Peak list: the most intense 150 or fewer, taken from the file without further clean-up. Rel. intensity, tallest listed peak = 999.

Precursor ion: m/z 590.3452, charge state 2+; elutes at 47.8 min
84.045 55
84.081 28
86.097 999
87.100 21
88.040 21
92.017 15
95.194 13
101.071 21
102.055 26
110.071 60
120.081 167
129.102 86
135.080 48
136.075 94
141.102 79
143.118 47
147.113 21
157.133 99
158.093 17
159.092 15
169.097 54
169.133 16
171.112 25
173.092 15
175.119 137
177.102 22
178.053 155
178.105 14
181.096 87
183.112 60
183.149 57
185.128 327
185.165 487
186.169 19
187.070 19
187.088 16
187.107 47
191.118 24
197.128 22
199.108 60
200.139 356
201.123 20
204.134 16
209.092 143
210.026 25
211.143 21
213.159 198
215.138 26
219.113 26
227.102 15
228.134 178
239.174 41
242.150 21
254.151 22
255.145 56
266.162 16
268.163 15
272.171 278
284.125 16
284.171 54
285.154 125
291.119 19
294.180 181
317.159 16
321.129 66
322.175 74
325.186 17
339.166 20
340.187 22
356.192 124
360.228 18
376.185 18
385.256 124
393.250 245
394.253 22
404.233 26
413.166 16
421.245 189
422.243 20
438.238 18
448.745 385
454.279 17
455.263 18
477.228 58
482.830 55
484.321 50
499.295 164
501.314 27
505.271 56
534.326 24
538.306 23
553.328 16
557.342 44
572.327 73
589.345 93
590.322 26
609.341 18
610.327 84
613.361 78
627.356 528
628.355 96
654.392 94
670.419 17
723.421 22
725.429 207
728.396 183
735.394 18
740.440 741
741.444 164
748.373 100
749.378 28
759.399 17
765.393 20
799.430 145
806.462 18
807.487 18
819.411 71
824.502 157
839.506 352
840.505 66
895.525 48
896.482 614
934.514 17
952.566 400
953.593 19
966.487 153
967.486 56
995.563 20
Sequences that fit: {"NLGAVASLGLHK": "95%"}
Mods: none
Calculated mass: 1178.6772 Da
Matched intensity: 26%
Backbone bonds with an ion: 8 of 11
Taxon: Amycolatopsis mediterranei
Precursor neutral mass: 1178.676 Da
Order not fixed by the main ion series: N1-L2, S7-L8, G9-L10
Assigned peaks: 84.081 = imm K-NH3; 86.097 = imm L/I; 87.100 = imm L/I iso1; 110.071 = imm H; 129.102 = y1-H2O; 147.113 = y1; 200.139 = a2; 228.134 = b2; 242.150 = LGA internal; 266.162 = y2-H2O; 284.171 = y2; 285.154 = b3; 339.166 = b4-NH3; 356.192 = b4; 404.233 = y8-NH3^2; 438.238 = b5-NH3; 454.279 = y4; 455.263 = b5; 654.392 = y6; 725.429 = y7; 807.487 = y8-NH3; 824.502 = y8; 895.525 = y9; 952.566 = y10
Apparently also in the isolation window: EPIVIQNIPR, 2+, precursor 589.85. Ions: 175.119 = y1; 227.102 = b2; 272.171 = y2; 340.187 = b3; 385.256 = y3; 499.295 = y4; 627.356 = y5; 740.440 = y6; 839.506 = y7

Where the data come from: Sample: Amycolatopsis mediterranei S699. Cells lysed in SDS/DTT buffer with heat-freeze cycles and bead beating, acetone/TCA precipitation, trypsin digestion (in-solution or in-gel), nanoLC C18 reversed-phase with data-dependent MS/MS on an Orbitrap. Sample details: material: cells. Cleavage enzyme: trypsin. Mass spectrometer: Q Exactive.